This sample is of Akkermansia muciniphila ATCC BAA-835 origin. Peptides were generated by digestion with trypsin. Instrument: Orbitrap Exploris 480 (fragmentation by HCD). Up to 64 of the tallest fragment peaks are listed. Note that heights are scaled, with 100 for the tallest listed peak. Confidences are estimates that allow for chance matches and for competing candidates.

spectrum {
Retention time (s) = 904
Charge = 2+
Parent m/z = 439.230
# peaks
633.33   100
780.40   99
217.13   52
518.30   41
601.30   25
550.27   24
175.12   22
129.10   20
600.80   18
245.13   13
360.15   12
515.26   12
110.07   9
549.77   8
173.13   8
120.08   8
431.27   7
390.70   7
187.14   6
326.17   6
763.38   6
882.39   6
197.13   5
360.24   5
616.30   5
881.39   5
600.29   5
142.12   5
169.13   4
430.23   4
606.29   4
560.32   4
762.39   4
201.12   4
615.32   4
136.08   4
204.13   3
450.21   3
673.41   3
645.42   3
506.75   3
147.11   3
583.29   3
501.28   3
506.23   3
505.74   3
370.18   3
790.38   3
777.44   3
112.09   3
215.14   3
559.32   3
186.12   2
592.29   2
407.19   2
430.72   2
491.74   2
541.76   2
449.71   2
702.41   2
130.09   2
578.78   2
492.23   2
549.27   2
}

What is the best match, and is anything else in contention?
  PFDSAGKR (99%)

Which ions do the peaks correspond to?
{"112.09": "imm(R-NH3)", "120.08": "imm(F)", "175.12": "y1+", "186.12": "int(GK)", "217.13": "a2+", "245.13": "b2+", "360.15": "b3+", "390.70": "y7++", "430.23": "p-H2O++", "431.27": "y4+", "518.30": "y5+", "615.32": "y6-H2O+", "616.30": "y6-NH3+", "633.33": "y6+", "762.39": "y7-H2O+", "763.38": "y7-NH3+", "780.40": "y7+"}

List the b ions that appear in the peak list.
b2 and b3.